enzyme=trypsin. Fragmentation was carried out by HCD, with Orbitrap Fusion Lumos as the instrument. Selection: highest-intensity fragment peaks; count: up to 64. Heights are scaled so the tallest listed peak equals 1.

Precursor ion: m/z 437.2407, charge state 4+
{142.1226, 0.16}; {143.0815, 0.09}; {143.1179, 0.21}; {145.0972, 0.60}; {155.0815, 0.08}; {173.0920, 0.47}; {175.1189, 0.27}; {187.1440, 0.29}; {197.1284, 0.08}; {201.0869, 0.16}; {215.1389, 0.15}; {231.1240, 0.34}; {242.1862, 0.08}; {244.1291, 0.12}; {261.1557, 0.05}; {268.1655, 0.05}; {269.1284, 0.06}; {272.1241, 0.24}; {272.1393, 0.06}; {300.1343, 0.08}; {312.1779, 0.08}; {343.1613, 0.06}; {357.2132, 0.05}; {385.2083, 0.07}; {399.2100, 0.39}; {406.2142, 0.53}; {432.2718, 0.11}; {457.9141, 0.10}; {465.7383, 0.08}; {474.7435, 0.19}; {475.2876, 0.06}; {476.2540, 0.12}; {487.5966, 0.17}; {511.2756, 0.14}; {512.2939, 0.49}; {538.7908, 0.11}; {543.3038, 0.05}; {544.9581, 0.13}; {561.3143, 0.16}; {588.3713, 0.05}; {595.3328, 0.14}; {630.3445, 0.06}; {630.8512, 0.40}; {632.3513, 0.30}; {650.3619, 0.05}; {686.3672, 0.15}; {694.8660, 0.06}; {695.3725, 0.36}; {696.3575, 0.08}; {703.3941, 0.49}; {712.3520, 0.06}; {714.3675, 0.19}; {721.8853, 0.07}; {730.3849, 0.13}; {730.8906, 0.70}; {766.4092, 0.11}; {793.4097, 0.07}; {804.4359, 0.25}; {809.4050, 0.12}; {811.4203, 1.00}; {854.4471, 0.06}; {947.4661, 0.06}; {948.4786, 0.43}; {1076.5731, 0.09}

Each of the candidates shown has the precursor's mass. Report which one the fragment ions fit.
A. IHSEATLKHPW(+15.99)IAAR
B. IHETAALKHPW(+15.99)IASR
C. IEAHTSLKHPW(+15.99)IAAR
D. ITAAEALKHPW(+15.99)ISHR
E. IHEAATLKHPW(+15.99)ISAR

Answer: D
Counting the matched b and y ions gives 3 for A, 2 for B, 3 for C, 21 for D and 2 for E.

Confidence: 85%
Ion assignments:
- y6, 811.4203
- y12^2, 730.8906
- internal TA-CO, 145.0972
- y6^2, 406.2142
- y4, 512.2939
- internal TA, 173.0920
- y7, 948.4786
- y10^2, 630.8512
- y3, 399.2100
- y11^2, 695.3725
- a2, 187.1440
- y1, 175.1189
- internal AAE, 272.1241
- y7^2, 474.7435
- y5, 714.3675
- y12^3, 487.5966
- internal AE, 201.0869
- b2, 215.1389
- y11-H2O^2, 686.3672
- y13^3, 511.2756
- y9^2, 595.3328
- y14^3, 544.9581
- internal TAA, 244.1291
- y13^2, 766.4092
- y8^2, 538.7908
- internal AA, 143.0815
- y8, 1076.5731
- internal PW(+15.99), 300.1343
- internal TA-H2O, 155.0815
- y2, 312.1779
- b2-H2O, 197.1284
- internal LK, 242.1862
- y7-H2O^2, 465.7383
- y5-H2O, 696.3575
- y6-H2O, 793.4097
- y12-H2O^2, 721.8853
- internal AEAL, 385.2083
- internal PW(+15.99)-CO, 272.1393
- internal AAEA, 343.1613
- b4, 357.2132
- b3-H2O, 268.1655